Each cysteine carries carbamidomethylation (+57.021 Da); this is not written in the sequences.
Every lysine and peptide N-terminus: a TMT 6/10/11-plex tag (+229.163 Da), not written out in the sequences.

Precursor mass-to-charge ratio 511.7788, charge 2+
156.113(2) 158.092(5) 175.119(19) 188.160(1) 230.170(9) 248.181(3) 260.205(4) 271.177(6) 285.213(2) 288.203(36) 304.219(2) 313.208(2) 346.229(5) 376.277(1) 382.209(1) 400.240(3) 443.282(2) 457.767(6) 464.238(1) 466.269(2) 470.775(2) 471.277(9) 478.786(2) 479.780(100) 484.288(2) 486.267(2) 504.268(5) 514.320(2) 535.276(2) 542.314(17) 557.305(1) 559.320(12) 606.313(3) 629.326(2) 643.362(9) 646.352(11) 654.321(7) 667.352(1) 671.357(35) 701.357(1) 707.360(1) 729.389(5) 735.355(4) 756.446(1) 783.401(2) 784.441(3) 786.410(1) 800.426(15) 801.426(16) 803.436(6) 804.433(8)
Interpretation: M[+15.9949]SAAELR (0.99)
Precursor mass error: +0.1 ppm
Precursor neutral mass: 1021.543 Da
Residues whose order the peaks leave open: none
Peaks accounted for:
* 158.09 = y1-NH3
* 175.12 = y1
* 230.17 = cleaved tag
* 271.18 = y2-NH3
* 288.20 = y2
* 400.24 = b2-CH4SO
* 464.24 = b2
* 471.28 = b3-CH4SO
* 479.78 = prec-CH4SO++
* 535.28 = b3
* 542.31 = b4-CH4SO
* 559.32 = y5
* 606.31 = b4
* 629.33 = y6-NH3
* 646.35 = y6
* 671.36 = b5-CH4SO
* 707.36 = a5
* 735.36 = b5
* 784.44 = b6-CH4SO

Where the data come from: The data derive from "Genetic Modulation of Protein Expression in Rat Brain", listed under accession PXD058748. The analysed material came from Rattus norvegicus. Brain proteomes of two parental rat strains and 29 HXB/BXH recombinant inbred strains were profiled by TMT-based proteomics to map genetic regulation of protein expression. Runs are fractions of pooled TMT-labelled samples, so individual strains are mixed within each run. Recorded for this sample: material: whole brain. Proteolytic enzyme: trypsin. Spectra were recorded on Orbitrap Fusion using HCD fragmentation.